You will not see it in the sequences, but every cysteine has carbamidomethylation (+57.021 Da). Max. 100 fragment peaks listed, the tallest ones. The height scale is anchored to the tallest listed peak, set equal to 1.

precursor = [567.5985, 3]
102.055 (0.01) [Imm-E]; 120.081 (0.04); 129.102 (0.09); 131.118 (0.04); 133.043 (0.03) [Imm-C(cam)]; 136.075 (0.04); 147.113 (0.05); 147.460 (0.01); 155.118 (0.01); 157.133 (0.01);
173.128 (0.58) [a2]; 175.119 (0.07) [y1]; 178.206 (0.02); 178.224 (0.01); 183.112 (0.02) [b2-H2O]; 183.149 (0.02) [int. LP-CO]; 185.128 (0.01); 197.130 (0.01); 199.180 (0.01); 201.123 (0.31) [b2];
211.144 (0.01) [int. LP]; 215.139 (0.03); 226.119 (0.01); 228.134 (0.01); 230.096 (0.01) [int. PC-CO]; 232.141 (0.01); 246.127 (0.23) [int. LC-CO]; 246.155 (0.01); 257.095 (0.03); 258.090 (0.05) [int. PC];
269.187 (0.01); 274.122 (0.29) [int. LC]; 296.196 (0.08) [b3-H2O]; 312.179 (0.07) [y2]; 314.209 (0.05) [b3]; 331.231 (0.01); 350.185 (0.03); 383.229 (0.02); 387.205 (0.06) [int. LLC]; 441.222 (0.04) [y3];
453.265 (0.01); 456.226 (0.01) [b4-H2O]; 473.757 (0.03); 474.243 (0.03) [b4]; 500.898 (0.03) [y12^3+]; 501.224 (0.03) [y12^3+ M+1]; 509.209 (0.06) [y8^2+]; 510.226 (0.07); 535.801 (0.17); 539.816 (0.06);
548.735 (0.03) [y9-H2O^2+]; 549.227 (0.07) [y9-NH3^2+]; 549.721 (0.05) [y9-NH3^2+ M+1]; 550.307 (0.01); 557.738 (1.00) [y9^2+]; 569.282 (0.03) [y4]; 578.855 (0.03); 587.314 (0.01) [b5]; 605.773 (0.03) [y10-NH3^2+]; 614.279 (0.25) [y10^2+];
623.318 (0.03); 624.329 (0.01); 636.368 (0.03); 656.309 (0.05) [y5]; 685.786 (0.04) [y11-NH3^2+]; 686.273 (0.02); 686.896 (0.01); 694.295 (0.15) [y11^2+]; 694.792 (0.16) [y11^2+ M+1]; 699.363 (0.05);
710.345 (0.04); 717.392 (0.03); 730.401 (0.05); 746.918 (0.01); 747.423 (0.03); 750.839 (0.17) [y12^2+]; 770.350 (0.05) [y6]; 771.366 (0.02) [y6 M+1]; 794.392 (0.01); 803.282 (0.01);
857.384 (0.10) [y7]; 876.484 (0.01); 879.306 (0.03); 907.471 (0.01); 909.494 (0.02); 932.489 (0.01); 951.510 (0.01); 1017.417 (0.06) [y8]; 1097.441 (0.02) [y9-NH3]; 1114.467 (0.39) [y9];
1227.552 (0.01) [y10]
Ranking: {"SLLCLPCSNSQEHR": "99%"}
Modifications: only the fixed ones
Formula: C68H113N23O24S2
Calculated monoisotopic mass: 1699.7770 Da
Mass error: -2.0 ppm
Explained intensity: 78%
Cleavages seen: 12 of 13
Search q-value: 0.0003
Residues the ladder does not order: S1-L2

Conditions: The sample: run type: standard; material: synthetic tryptic peptide pool. The instrument in this experiment was Orbitrap Fusion ETD; ions were fragmented by HCD. Origin: chemical peptide synthesis.